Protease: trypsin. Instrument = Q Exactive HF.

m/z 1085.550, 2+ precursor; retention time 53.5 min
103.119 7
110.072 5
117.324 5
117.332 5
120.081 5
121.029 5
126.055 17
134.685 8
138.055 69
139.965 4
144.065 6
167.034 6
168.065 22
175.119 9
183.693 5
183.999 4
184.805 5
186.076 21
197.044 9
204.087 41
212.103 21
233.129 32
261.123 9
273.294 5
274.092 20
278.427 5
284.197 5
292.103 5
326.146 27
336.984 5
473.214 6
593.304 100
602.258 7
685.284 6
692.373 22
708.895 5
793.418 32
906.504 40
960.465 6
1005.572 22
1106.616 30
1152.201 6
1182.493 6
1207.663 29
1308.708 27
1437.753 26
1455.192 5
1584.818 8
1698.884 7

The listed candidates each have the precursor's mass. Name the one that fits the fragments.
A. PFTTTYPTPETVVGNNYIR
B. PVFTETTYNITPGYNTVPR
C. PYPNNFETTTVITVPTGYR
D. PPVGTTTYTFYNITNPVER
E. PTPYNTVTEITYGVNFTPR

Candidate C: PYPNNFETTTVITVPTGYR. Ion types: b and y; matched: 1 for A, 1 for B, 13 for C, 1 for D and 1 for E.

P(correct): 0.99
Fragment matches: 120.081 = imm(F) | 175.119 = y1 | 212.103 = internal PN | 233.129 = a2 | 261.123 = b2 | 326.146 = internal PNN | 473.214 = internal PNNF | 593.304 = y5 | 602.258 = internal PNNFE | 692.373 = y6 | 793.418 = y7 | 906.504 = y8 | 1005.572 = y9 | 1106.616 = y10 | 1207.663 = y11 | 1308.708 = y12 | 1437.753 = y13 | 1584.818 = y14 | 1698.884 = y15